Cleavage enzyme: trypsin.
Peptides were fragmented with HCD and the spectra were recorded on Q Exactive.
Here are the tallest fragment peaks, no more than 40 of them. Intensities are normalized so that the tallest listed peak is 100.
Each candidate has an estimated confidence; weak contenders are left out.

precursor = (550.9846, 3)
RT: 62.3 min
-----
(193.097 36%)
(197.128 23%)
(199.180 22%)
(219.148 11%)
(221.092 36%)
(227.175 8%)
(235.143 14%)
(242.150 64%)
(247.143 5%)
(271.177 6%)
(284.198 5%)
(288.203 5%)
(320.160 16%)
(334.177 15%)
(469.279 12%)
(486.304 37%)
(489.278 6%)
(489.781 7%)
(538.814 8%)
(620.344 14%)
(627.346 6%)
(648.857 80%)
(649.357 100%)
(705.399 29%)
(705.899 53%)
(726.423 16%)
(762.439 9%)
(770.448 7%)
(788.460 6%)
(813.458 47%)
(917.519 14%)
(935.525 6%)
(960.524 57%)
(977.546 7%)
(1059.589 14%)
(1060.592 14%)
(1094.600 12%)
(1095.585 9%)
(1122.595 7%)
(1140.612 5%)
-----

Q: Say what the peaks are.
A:
- 288.203: y2
- 486.304: y4
- 977.546: y8
- 489.278: y8(2+)
- 538.814: y9(2+)
- 620.344: y10(2+)
- 648.857: y11(2+)
- 705.399: y12(2+)
- 242.150: b3
- 271.177: y2-NH3
- 469.279: y4-NH3
- 235.143: y4-NH3(2+)
- 726.423: y6-NH3
- 813.458: y7-NH3
- 960.524: y8-NH3
- 1059.589: y9-NH3
- 788.460: y14-H2O(2+)
- 193.097: int. GY-CO
- 199.180: int. LL-CO
- 219.148: int. VF-CO
- 221.092: int. GY
- 227.175: int. LL
- 247.143: int. VF
- 284.198: int. LLG
- 320.160: int. GYV
- 334.177: int. LGY
- 649.357: y11(2+) M+1
- 1060.592: y9-NH3 M+1

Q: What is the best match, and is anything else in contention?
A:
  GALLGYVFSTRPTLR | secure